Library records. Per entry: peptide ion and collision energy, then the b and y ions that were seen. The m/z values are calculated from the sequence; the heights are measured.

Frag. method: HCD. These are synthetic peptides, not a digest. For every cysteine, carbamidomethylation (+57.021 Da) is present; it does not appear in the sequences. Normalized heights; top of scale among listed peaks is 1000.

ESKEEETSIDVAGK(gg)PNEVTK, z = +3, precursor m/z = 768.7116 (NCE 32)
[
- 147.1128,40 (y1)
- 248.1605,110 (y2)
- 344.1872,20 (y6^2)
- 345.1768,20 (b3)
- 347.2289,50 (y3)
- 460.6958,10 (b8^2)
- 465.2562,80 (y7^2)
- 474.2195,40 (b4)
- 476.2715,20 (y4)
- 493.7669,70 (y8^2)
- 529.2855,120 (y9^2)
- 574.7513,110 (b10^2)
- 578.8196,50 (y10^2)
- 590.3144,30 (y5)
- 603.2620,40 (b5)
- 624.2855,10 (b11^2)
- 636.3331,30 (y11^2)
- 687.3672,1000 (y6)
- 732.3046,50 (b6)
- 736.3912,10 (y13^2)
- 809.3837,10 (b14^2)
- 833.3523,50 (b7)
- 915.9576,10 (y16^2)
- 920.3843,90 (b8)
- 929.5051,100 (y7)
- 979.4529,10 (b17^2)
- 986.5266,490 (y8)
- 1033.4684,40 (b9)
- 1057.5636,400 (y9)
- 1148.4954,260 (b10)
- 1156.6321,80 (y10)
- 1247.5637,30 (b11)
- 1271.6591,120 (y11)
- 1318.6008,20 (b12)
- 1375.6223,20 (b13)
- 1384.7430,10 (y12)
]

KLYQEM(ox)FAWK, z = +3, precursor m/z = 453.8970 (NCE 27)
[
- 147.1128,340 (y1)
- 242.1863,120 (b2)
- 267.1577,20 (b4^2)
- 276.1525,20 (y4^2)
- 331.6790,50 (b5^2)
- 333.1921,360 (y2)
- 349.6702,70 (y5^2)
- 404.2292,380 (y3)
- 405.1967,60 (b6^2)
- 405.2496,190 (b3)
- 478.7310,30 (b7^2)
- 533.3082,170 (b4)
- 551.2977,1000 (y4)
- 559.7524,30 (y8^2)
- 662.3508,380 (b5)
- 698.3331,210 (y5)
- 809.3862,160 (b6)
- 827.3756,110 (y6)
- 955.4342,30 (y7)
- 956.4546,60 (b7)
- 1027.4917,40 (b8)
]

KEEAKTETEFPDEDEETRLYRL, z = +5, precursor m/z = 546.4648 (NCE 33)
[
- 132.1019,110 (y1)
- 258.1448,60 (b2)
- 288.2030,30 (y2)
- 360.7294,20 (y5^2)
- 387.1874,80 (b3)
- 408.7085,60 (b7^2)
- 411.2532,360 (y6^2)
- 451.2664,40 (y3)
- 458.2245,120 (b4)
- 459.2324,130 (b8^2)
- 469.2209,20 (b12^3)
- 475.7745,250 (y7^2)
- 512.5827,680 (y12^3)
- 523.7537,560 (b9^2)
- 540.2958,670 (y8^2)
- 561.6055,20 (y13^3)
- 564.3504,50 (y4)
- 586.3195,80 (b5)
- 597.2878,520 (b10^2)
- 597.8093,1000 (y9^2)
- 645.8143,20 (b11^2)
- 662.3306,840 (y10^2)
- 687.3672,30 (b6)
- 703.3277,150 (b12^2)
- 719.8441,910 (y11^2)
- 768.3704,640 (y12^2)
- 816.4098,70 (b7)
- 841.9047,20 (y13^2)
- 917.4575,20 (b8)
- 1046.5000,50 (b9)
- 1193.5685,10 (b10)
]

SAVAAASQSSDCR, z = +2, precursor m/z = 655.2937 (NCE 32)
[
- 159.0764,240 (b2)
- 175.1190,40 (y1)
- 258.1448,600 (b3)
- 329.1819,290 (b4)
- 335.1496,460 (y2)
- 400.2191,250 (b5)
- 420.1693,20 (y7^2)
- 450.1765,50 (y3)
- 455.6878,30 (y8^2)
- 471.2562,90 (b6)
- 491.2064,20 (y9^2)
- 526.7249,30 (y10^2)
- 537.2086,140 (y4)
- 558.2882,30 (b7)
- 624.2406,400 (y5)
- 752.2992,250 (y6)
- 839.3312,990 (y7)
- 910.3683,1000 (y8)
- 981.4055,820 (y9)
- 1052.4425,710 (y10)
- 1151.5110,50 (y11)
]

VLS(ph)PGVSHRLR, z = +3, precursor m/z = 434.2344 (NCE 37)
[
- 175.1190,400 (y1)
- 213.1598,110 (b2)
- 288.2030,80 (y2)
- 291.1852,40 (y4^2)
- 334.7012,150 (y5^2)
- 380.1581,20 (b3)
- 384.2354,110 (y6^2)
- 412.7461,460 (y7^2)
- 444.3041,30 (y3)
- 461.2725,1000 (y8^2)
- 581.3630,50 (y4)
- 668.3951,120 (y5)
- 767.4635,30 (y6)
- 824.4849,70 (y7)
]

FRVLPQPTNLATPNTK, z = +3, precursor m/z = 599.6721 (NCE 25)
[
- 147.1128,30 (y1)
- 307.1947,130 (b5^2)
- 371.2239,240 (b6^2)
- 419.7503,60 (b7^2)
- 429.7376,20 (y8^2)
- 459.2562,250 (y4)
- 470.2742,190 (b8^2)
- 516.3293,390 (b4)
- 527.2957,110 (b9^2)
- 528.7878,530 (y10^2)
- 560.3038,270 (y5)
- 583.8376,420 (b10^2)
- 619.3562,40 (b11^2)
- 631.3409,610 (y6)
- 641.3435,60 (y12^2)
- 669.8801,30 (b12^2)
- 741.4406,1000 (b6)
- 744.4250,180 (y7)
- 858.4680,420 (y8)
- 939.5411,60 (b8)
- 959.5156,80 (y9)
- 1053.5840,80 (b9)
- 1056.5684,270 (y10)
]

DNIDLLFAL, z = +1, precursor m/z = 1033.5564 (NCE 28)
[
- 230.0771,320 (b2)
- 343.1612,370 (b3)
- 350.2074,50 (y3)
- 458.1881,970 (b4)
- 463.2915,40 (y4)
- 571.2722,1000 (b5)
- 684.3563,580 (b6)
- 831.4247,250 (b7)
- 902.4618,240 (b8)
]

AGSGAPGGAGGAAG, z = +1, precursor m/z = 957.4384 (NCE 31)
[
- 273.1194,20 (b4)
- 344.1565,40 (b5)
- 498.2307,40 (b7)
- 555.2521,50 (b8)
- 614.2892,1000 (y9)
- 626.2892,60 (b9)
- 683.3107,30 (b10)
- 685.3264,50 (y10)
- 740.3322,30 (b11)
- 811.3693,80 (b12)
- 882.4064,40 (b13)
]

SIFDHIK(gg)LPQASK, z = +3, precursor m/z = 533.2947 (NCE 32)
[
- 147.1128,100 (y1)
- 201.1234,140 (b2)
- 234.1448,80 (y2)
- 265.6503,30 (y5^2)
- 305.1819,80 (y3)
- 348.1918,20 (b3)
- 433.2405,30 (y4)
- 443.2613,10 (y7^2)
- 499.8033,10 (y8^2)
- 530.2933,370 (y5)
- 568.3328,260 (y9^2)
- 583.3218,10 (b9^2)
- 600.2776,20 (b5)
- 625.8462,100 (y10^2)
- 643.3774,140 (y6)
- 699.3804,1000 (y11^2)
- 713.3617,20 (b6)
- 755.9225,40 (y12^2)
- 885.5153,190 (y7)
- 955.4996,20 (b7)
- 998.5993,110 (y8)
- 1165.6365,30 (b9)
]

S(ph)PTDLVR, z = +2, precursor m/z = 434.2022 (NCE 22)
[
- 175.1190,520 (y1)
- 265.0584,480 (b2)
- 274.1874,420 (y2)
- 350.7030,500 (y6^2)
- 366.1061,60 (b3)
- 387.2714,890 (y3)
- 502.2984,1000 (y4)
- 603.3461,630 (y5)
]